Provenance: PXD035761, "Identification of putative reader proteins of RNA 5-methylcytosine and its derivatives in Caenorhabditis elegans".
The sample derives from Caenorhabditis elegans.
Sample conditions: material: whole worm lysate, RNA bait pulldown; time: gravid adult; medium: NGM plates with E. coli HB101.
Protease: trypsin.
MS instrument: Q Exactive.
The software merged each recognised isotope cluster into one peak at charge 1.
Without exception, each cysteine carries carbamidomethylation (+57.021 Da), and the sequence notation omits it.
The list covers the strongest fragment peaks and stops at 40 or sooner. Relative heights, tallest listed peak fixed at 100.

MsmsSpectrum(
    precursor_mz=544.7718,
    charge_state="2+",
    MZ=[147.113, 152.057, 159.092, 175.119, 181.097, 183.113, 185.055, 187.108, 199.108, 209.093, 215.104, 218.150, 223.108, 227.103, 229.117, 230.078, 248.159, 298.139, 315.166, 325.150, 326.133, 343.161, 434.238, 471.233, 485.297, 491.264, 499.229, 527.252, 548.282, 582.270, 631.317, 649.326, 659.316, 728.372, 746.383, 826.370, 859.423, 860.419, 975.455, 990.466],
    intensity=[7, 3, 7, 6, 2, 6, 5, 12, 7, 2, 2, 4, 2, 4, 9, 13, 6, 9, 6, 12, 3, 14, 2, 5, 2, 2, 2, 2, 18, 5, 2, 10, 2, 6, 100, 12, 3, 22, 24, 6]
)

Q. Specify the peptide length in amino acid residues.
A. The peptide is 10 residues long.

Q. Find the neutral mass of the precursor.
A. The value is 1087.529 Da, the product of (m/z − 1.00728) and 2.

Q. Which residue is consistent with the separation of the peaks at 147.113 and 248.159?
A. The difference is 101.046, which corresponds to threonine (T), residue mass 101.048.

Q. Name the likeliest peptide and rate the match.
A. LN[+0.9840]NPTGGWTK
Probability: 0.99

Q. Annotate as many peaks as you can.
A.
mz,ion
147.113,y1
248.159,y2
434.238,y3
491.264,y4
548.282,y5
649.326,y6
746.383,y7
860.419,y8
975.455,y9
229.117,b2
343.161,b3
631.317,y6-H2O
728.372,y7-H2O
325.150,b3-H2O
326.133,b3-NH3
315.166,a3
181.097,int(PT-H2O)
199.108,int(PT)
230.078,int(N[+0.9840]N)
499.229,int(PTGGW)
159.092,imm(W)

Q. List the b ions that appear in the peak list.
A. b2 and b3.

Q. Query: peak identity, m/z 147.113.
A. At m/z 147.113: y1, corresponding to the last residue (K), charge 1+.

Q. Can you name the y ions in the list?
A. y1, y2, y3, y4, y5, y6, y7, y8 and y9.